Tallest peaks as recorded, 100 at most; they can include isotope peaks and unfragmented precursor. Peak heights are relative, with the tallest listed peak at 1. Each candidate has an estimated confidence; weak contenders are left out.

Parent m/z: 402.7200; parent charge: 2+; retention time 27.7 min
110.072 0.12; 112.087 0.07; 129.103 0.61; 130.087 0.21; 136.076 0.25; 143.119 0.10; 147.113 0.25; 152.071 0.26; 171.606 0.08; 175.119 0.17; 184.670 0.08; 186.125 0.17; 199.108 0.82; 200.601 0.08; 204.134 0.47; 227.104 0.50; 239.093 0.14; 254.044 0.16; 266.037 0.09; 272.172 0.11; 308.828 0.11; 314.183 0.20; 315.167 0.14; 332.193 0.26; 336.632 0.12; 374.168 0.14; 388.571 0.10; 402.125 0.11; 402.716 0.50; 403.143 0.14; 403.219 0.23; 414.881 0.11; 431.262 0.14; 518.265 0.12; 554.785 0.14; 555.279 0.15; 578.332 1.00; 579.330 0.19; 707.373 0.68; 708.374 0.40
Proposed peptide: PEFVQGK
How sure: very likely, 90%
Intensity explained: 71%
Bond coverage: 6 of 6
Taxon: Homo sapiens
Neutral mass: 803.425 Da
Peak labels: 129.10 y1-H2O; 130.09 y1-NH3; 147.11 y1; 186.13 y2-H2O; 199.11 a2; 204.13 y2; 227.10 b2; 314.18 y3-H2O; 315.17 y3-NH3; 332.19 y3; 374.17 b3; 402.72 p 2+; 403.22 p 2+ isotope; 431.26 y4; 578.33 y5; 579.33 y5 isotope; 707.37 y6; 708.37 y6 isotope

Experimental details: The analysed material came from Homo sapiens. The method of fragmentation was HCD.